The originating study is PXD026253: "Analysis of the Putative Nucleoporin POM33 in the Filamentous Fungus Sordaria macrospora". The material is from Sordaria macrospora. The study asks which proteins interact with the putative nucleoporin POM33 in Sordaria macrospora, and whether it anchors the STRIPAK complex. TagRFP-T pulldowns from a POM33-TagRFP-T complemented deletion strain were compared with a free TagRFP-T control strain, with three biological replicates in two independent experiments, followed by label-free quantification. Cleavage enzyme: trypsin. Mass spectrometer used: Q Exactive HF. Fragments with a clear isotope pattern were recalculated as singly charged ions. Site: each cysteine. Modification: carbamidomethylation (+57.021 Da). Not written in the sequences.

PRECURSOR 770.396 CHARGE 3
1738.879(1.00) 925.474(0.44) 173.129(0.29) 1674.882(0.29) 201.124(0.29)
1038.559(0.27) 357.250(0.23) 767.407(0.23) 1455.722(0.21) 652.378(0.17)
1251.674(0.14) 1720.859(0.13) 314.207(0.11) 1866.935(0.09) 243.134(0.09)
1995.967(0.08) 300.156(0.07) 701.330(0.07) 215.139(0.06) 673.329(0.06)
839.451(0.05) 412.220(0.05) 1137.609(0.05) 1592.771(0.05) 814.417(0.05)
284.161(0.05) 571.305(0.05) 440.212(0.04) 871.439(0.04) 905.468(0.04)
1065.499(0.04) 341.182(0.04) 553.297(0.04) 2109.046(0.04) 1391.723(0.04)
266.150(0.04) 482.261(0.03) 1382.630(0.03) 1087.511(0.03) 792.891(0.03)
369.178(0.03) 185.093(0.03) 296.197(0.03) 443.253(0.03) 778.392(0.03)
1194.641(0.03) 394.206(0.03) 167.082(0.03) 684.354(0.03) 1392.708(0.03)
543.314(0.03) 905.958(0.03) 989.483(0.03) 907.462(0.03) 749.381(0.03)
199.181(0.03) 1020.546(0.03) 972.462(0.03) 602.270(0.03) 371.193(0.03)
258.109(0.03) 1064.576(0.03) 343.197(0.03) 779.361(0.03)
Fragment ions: internal PS-H2O at 167.08 | a2 at 173.13 | internal PS at 185.09 | b2 at 201.12 | internal LE-CO at 215.14 | internal LE at 243.13 | internal EGA at 258.11 | internal PSV-H2O at 266.15 | internal PSV at 284.16 | b3-H2O at 296.20 | internal LEG at 300.16 | b3 at 314.21 | internal PSVG at 341.18 | y3 at 357.25 | internal LEGA at 371.19 | b4 at 443.25 | b5-H2O at 482.26 | a6 at 543.31 | b6-H2O at 553.30 | b6 at 571.31 | y6 at 652.38 | y7-H2O at 749.38 | y7 at 767.41 | y19^2 at 905.47 | y9-H2O at 907.46 | y9 at 925.47 | y21-H2O^2 at 989.48 | y10-H2O at 1020.55 | y10 at 1038.56 | y11 at 1137.61 | y12 at 1194.64 | y13 at 1251.67 | y15-CH4SO at 1391.72 | y15 at 1455.72 | y18-CH4SO at 1674.88 | y18-H2O at 1720.86 | y18 at 1738.88 | y20 at 1866.94 | y21 at 1995.97 | y22 at 2109.05
Likeliest peptide: SLLEGAPSVGM(ox)GGVISAN(deam)GTHPLK
Match probability: 99%
Other candidates: none
PTMs: oxidation on M11 and deamidation on N18
Share of listed intensity explained: 85%
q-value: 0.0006
Protein: K Homology domain-containing protein (SMACR_00067, A0A8S8ZHL5)
Residues: 116-139
Observed mass: 2308.166 Da